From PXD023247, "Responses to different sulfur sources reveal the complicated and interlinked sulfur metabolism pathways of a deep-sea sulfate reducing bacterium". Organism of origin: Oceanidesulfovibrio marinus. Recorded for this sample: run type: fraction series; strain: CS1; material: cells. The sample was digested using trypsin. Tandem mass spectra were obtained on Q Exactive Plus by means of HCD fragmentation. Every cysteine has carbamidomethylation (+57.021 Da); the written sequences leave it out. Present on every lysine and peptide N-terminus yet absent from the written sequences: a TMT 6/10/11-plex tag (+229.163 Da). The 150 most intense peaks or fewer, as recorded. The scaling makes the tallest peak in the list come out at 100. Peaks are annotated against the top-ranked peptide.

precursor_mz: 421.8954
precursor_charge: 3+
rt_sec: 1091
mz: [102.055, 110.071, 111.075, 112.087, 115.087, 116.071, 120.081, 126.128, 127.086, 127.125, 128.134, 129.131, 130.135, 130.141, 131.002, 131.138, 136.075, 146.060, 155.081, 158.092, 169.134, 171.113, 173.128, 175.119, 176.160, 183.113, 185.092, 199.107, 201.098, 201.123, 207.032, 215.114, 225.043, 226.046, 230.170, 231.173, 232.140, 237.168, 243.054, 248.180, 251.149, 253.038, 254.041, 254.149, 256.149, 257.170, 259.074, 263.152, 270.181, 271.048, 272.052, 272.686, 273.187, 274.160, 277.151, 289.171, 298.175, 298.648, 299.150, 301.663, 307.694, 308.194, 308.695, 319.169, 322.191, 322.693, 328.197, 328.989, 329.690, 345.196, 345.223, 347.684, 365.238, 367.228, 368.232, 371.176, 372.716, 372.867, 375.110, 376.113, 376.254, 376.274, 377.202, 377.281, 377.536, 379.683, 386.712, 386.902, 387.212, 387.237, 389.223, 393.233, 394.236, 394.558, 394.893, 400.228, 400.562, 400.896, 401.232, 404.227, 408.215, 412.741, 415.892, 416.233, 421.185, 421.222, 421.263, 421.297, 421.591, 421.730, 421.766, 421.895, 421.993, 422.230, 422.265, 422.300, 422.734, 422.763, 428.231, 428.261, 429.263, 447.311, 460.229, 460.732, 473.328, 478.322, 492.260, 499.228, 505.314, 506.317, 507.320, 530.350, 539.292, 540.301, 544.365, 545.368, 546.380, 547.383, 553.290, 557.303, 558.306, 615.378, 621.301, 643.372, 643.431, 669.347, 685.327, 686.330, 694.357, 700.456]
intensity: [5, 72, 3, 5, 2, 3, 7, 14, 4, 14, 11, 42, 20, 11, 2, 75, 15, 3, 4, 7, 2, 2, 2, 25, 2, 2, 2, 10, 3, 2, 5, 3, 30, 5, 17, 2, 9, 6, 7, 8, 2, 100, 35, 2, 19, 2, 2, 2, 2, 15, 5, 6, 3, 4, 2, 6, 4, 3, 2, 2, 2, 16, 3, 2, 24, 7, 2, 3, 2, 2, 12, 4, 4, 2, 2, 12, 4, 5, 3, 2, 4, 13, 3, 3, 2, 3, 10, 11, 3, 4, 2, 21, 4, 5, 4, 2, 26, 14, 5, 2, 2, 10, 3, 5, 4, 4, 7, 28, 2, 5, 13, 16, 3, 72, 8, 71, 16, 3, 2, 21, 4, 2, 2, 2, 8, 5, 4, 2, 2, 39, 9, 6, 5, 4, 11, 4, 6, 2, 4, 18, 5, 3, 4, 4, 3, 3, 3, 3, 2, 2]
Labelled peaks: 175.119 y1 +R | 232.140 y2 +G | 345.223 y3 +L | 492.260 y4 +M[Oxidation] | 621.301 y5 +E | 379.683 y6^2 +H | 393.233 b1 +Y | 506.317 b2 +L | 643.372 b3 +H | 322.191 b3^2 | 386.712 b4^2 +E | 460.229 b5^2 +M[Oxidation] | 158.092 y1-NH3 | 215.114 y2-NH3 | 328.197 y3-NH3 | 428.261 y4-CH4SO | 557.303 y5-CH4SO | 694.357 y6-CH4SO | 347.684 y6-CH4SO^2 | 365.238 a1 | 478.322 a2 | 615.378 a3 | 400.562 prec-CH4SO^3 | 415.892 prec-H2O^3 | 421.895 prec^3 | 102.055 immonium E | 110.071 immonium H | 112.087 immonium R-NH3 | 136.075 immonium Y | 230.170 intact tag | 126.128 reporter | 127.125 reporter | 128.134 reporter | 129.131 reporter | 130.135 reporter | 130.141 reporter | 131.138 reporter | 111.075 immonium H+i | 231.173 intact tag+i | 322.693 b3^2+i | 387.212 b4^2+i | 394.236 b1+i | 400.896 prec-CH4SO^3+i | 401.232 prec-CH4SO^3+2i | 429.263 y4-CH4SO+i | 460.732 b5^2+i | 507.320 b2+i | 558.306 y5-CH4SO+i
Candidate: YLHEM[Oxidation]LGR - 99%
PTMs: oxidation on M5
Monoisotopic mass: 1262.6644 Da
Precursor error: -0.0 ppm
Bond coverage: 7 of 7
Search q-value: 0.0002
Neutral mass: 1262.664 Da